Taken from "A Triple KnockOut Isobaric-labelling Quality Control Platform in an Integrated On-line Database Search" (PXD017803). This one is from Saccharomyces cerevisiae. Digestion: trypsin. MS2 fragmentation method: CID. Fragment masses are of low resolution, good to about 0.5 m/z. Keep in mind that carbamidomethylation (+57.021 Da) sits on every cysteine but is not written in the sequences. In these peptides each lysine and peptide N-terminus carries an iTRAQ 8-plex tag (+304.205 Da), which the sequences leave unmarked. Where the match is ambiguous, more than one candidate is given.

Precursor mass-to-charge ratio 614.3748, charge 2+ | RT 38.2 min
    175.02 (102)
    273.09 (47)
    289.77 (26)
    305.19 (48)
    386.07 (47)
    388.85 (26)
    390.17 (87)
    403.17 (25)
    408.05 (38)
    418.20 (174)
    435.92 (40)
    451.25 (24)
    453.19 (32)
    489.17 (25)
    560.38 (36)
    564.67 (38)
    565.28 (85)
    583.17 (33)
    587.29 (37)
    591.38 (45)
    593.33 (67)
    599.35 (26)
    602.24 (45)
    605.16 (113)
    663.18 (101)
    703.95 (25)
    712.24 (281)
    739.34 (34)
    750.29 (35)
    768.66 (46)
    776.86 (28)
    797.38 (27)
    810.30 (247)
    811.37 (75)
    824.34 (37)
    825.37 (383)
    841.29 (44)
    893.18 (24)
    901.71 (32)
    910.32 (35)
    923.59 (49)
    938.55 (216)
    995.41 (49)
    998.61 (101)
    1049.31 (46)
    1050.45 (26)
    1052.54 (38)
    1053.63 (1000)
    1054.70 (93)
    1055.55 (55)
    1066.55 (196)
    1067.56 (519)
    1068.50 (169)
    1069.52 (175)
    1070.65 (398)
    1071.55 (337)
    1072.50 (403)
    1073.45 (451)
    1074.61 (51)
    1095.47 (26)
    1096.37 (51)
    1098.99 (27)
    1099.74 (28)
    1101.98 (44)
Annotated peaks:
y1 +R 175.02
y3 +LD 403.17
y5 +FI 663.18
y6 +F 810.30
b1 +L 418.20
b2 +F 565.28
b3 +F 712.24
b4 +I 825.37
b5 +L 938.55
b6 +D 1053.63
y2-NH3 273.09
y3-NH3 386.07
a1 390.17
parent-H2O++ 605.16
y6 13C 811.37
b6 13C 1054.70
Possible peptides: {"LFFILDR": "almost certain"}
Modified residues: only the fixed ones | Calculated monoisotopic mass: 1226.7330 Da | Mass error: +1.7 ppm | Share of listed intensity explained: 42% | Bonds covered: 6 of 6 | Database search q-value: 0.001 | Protein match: General transcription and DNA repair factor IIH subunit TFB6 (TFB6, Q08816) | Protein's organism: Saccharomyces cerevisiae | Observed mass: 1226.735 Da | Residues whose order the peaks leave open: none